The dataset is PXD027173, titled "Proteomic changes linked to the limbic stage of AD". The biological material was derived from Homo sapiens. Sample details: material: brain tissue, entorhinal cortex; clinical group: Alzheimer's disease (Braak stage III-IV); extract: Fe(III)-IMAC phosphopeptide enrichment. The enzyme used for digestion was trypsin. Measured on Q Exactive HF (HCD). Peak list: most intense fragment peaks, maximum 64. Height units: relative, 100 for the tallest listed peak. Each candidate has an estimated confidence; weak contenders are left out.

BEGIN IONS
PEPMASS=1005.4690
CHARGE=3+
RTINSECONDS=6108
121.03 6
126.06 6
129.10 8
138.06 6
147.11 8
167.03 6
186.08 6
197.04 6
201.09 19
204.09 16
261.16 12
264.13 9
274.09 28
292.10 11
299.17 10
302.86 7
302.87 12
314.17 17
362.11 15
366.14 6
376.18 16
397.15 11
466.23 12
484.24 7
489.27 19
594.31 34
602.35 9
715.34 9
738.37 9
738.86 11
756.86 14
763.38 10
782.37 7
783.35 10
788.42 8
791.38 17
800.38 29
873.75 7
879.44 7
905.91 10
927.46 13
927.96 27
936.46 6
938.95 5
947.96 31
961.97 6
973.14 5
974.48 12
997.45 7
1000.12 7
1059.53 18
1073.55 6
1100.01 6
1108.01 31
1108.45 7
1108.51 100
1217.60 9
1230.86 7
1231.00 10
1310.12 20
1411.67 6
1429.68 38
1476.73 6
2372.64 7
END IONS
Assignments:
mz,ion
147.11,y1 +K
763.38,y7
738.37,y14²⁺
927.46,y18²⁺
1108.01,y21²⁺ +PPS(+79.97)
800.38,b8
129.10,y1-H2O
1073.55,y10-H2O
961.97,y19-H3PO4²⁺
782.37,b8-H2O
783.35,b8-NH3
738.86,y14²⁺ isotope
927.96,y18²⁺ isotope
Best candidate: AAEETANLPPS(+79.97)PPPSPASEQTVTVEEASK
Confidence: 55%
Precursor neutral mass: 3013.385 Da